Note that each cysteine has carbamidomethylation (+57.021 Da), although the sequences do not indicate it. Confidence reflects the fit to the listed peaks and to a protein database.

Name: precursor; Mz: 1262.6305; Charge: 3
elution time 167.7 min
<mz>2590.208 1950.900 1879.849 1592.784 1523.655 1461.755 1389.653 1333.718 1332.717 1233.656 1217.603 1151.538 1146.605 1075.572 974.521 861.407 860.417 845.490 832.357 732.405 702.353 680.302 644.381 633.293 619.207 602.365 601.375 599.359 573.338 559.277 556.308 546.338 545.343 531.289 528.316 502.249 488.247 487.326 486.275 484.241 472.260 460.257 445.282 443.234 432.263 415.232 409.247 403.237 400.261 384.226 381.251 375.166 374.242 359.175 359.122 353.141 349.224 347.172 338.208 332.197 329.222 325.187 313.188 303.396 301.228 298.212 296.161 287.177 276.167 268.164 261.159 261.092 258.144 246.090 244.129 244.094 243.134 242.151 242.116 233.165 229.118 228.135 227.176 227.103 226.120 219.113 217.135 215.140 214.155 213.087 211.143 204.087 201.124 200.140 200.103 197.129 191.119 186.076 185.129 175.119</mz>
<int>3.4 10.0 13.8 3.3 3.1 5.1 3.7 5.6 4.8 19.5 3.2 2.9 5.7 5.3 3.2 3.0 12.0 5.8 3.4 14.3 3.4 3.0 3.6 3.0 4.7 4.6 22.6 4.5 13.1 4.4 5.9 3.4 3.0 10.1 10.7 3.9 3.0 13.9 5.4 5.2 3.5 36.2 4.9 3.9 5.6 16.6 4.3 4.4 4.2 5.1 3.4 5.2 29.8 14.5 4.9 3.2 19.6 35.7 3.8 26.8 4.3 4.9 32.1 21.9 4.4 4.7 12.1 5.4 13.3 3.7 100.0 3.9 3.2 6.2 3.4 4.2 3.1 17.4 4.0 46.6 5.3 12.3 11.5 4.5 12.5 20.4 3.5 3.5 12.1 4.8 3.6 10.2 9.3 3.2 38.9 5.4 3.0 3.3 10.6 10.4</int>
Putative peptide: ILGGVISAISEAAAQYNPEPPDMEVSATELMNILNK
Assignment confidence: 90%
Other candidates: none in contention
Mods: none
Theoretical neutral mass: 3784.8903 Da
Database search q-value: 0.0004
Protein's organism: Felis catus
Measured neutral mass: 3784.870 Da
Order taken from the database: G3-D22, N35-K36
Assigned peaks:
| m/z | ion |
|---|---|
| 227.176 | b2 |
| 228.135 | int LGG |
| 244.129 | y2-NH3 |
| 258.144 | int VSA |
| 261.159 | y2 |
| 359.175 | int LMN |
| 374.242 | y3 |
| 375.166 | int YNP |
| 472.260 | int LMNI |
| 487.326 | y4 |
| 601.375 | y5 |
| 732.405 | y6 |
| 845.490 | y7 |
| 974.521 | y8 |
| 1075.572 | y9 |
| 1146.605 | y10 |
| 1233.656 | y11 |
| 1332.717 | y12 |
| 1333.718 | y12 13C |
| 1461.755 | y13 |
| 1592.784 | y14 |

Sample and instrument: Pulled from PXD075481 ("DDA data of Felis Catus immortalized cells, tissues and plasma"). Origin (species): Felis catus. Sample details: material: brain tissue; health: healthy. Proteolysis was carried out with trypsin. Acquired on Q Exactive HF with HCD.